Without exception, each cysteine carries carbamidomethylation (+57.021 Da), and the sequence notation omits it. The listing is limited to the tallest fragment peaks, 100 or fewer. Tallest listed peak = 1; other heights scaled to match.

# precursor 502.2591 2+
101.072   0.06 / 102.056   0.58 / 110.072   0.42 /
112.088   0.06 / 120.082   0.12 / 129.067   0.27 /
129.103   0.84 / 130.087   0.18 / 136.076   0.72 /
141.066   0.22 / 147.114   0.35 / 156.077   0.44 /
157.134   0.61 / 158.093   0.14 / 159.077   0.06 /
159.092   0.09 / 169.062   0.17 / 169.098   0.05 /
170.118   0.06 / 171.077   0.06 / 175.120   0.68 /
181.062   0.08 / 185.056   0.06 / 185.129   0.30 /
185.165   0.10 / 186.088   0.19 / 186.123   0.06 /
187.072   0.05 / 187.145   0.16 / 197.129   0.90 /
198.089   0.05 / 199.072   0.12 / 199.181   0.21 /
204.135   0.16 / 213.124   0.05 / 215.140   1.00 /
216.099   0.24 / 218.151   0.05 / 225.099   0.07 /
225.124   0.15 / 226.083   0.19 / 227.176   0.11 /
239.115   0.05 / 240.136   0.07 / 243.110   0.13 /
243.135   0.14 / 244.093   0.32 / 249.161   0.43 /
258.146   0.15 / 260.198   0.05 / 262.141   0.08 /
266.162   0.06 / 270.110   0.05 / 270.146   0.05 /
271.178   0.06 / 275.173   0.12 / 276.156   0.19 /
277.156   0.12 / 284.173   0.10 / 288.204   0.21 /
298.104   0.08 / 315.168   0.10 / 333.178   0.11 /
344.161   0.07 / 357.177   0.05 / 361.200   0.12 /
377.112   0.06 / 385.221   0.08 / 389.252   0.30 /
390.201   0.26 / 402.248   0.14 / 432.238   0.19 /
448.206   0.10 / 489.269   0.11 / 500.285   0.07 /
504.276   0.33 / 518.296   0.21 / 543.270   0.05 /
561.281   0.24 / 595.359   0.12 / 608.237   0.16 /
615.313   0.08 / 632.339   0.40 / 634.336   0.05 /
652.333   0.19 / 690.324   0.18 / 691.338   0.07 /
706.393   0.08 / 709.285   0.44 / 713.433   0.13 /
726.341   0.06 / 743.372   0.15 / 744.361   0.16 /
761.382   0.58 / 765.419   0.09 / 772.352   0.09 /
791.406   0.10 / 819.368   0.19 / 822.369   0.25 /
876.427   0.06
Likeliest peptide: EIENETLR
Match confidence: almost certain, 99%
Modifications: none | Formula: C41H70N12O17 | Monoisotopic mass: 1002.4982 Da | Precursor mass error: +5.4 ppm | Backbone bonds with an ion: 6 of 7 | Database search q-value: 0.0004 | Protein's organism: Candida albicans | Neutral mass: 1002.504 Da | Residues whose order the peaks leave open: E1-I2
Assigned peaks: 215.14 is a(2), 175.12 is y(1), 761.38 is y(6), 102.06 is a(1), 632.34 is y(5), 389.25 is y(3), 288.20 is y(2), 518.30 is y(4), 744.36 is y(6)-NH3, 225.12 is b(2)-H2O, 743.37 is y(6)-H2O, 158.09 is y(1)-NH3, 243.14 is b(2), 615.31 is y(5)-NH3, 500.29 is y(4)-H2O, 271.18 is y(2)-NH3, 112.09 is imm(R-NH3), 357.18 is internal IEN

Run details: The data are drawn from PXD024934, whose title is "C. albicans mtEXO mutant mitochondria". Source organism: Candida albicans. The study examines how loss of the main mitochondrial RNA-degrading complex (mtEXO) changes the mitochondrial proteome of Candida albicans. Proteins from mitochondria isolated from mutant and control strains were compared by LC-MS/MS. The peptides result from digestion with trypsin. The measurements used LTQ Orbitrap Elite as the mass spectrometer and HCD for fragmentation.